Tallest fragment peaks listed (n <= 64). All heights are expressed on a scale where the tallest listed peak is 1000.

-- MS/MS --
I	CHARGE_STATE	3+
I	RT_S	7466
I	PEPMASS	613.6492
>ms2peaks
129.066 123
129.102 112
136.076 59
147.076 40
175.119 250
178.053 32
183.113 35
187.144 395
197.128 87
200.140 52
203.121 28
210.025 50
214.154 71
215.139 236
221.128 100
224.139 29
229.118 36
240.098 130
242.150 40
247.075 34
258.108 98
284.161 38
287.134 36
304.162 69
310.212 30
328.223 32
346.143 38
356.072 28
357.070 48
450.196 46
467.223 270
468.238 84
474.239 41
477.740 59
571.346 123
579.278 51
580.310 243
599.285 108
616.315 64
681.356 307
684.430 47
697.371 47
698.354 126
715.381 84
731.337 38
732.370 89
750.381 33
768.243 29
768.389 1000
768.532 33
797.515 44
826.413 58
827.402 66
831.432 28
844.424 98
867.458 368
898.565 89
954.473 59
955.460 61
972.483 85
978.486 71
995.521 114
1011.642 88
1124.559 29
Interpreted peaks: [(768.389, "y6"), (867.458, "y7"), (681.356, "y5"), (467.223, "y3"), (175.119, "y1"), (580.310, "y4"), (240.098, "internal-EQ-H2O"), (698.354, "b6-NH3"), (995.521, "y8"), (599.285, "b5-NH3"), (844.424, "b7"), (258.108, "internal-EQ"), (972.483, "b8"), (715.381, "b6"), (978.486, "y8-NH3"), (214.154, "a2"), (304.162, "y2"), (827.402, "b7-NH3"), (616.315, "b5"), (955.460, "b8-NH3"), (136.076, "Imm-Y"), (477.740, "b8-H2O 2+"), (954.473, "b8-H2O"), (826.413, "b7-H2O"), (697.371, "b6-H2O"), (450.196, "y3-NH3"), (474.239, "internal-KDMV"), (242.150, "b2"), (346.143, "internal-DMV"), (287.134, "y2-NH3"), (229.118, "internal-VE"), (247.075, "internal-DM"), (750.381, "y6-H2O"), (1124.559, "y9"), (224.139, "b2-H2O")]
Likeliest peptide: QLKDMVEQVSTLYER 0.99
PTMs: none; Monoisotopic mass: 1837.9244 Da; Matched intensity: 66%; Bonds covered: 11 of 14; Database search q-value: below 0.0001; Observed mass: 1837.926 Da
Probably mixed in: TIITLLPVVEK/2 at m/z 613.39, with b2 215.139, b3 328.223, y5 571.346, y6 684.430, y7 797.515, y8 898.565, y9 1011.642

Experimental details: The study covers Leishmania tarentolae and Trypanosoma cruzi cruzi. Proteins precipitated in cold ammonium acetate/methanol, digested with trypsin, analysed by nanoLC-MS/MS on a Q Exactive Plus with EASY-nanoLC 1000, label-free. The protein sample was treated with trypsin for digestion. Frag. method: HCD.